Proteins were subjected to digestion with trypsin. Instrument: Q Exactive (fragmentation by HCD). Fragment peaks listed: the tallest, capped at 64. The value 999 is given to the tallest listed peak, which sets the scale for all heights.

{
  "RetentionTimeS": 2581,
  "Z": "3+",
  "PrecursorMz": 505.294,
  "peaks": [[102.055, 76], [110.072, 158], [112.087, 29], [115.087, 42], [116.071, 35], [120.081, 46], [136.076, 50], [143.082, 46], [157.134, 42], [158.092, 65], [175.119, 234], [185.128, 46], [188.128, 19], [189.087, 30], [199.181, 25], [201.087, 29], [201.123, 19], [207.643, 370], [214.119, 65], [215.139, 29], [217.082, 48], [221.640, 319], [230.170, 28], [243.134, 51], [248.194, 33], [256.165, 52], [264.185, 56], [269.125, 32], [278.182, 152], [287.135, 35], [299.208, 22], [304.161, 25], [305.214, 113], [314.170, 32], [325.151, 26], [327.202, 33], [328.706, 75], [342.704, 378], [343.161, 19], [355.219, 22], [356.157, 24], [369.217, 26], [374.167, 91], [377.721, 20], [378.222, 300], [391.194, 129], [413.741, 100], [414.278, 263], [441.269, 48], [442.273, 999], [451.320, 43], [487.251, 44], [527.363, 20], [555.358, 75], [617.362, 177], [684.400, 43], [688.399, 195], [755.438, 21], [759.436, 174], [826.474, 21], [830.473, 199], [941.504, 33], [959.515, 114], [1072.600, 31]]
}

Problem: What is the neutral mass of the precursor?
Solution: First m/z − 1.00728, then × 3: 1512.860 Da.

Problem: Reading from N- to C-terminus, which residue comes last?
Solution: R, arginine.

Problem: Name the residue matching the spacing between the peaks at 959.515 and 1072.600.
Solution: The separation is 113.085, consistent with leucine or isoleucine (L/I) at residue mass 113.084.

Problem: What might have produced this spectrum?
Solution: [TMTpro]-HLEAAALLSER - 99%

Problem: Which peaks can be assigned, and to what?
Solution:
442.273	b1+
342.704	b3++
221.640	b1++
378.222	b4++
414.278	a1+
175.119	y1+
830.473	y8+
688.399	y6+
617.362	y5+
759.436	y7+
110.072	imm H
278.182	b2++
391.194	y3+
959.515	y9+
305.214	whole tag
413.741	b5++
374.167	y3-NH3+
102.055	imm E
555.358	b2+
158.092	y1-NH3+
214.119	int. AAA
256.165	int. AAL
243.134	int. LE
217.082	int. SE
143.082	int. AA
185.128	int. AL
487.251	y4-NH3+
684.400	b3+
115.087	int. AA-CO
157.134	int. AL-CO
287.135	y2-NH3+
941.504	y9-H2O+
327.202	int. AAAL
314.170	int. LEA
1072.600	y10+
189.087	int. SE-CO
112.087	imm R-NH3
215.139	int. LE-CO
201.087	int. EA
369.217	b4-H2O++
304.161	y2+
826.474	b5+
755.438	b4+
527.363	a2+
201.123	int. LS
343.161	int. EAAA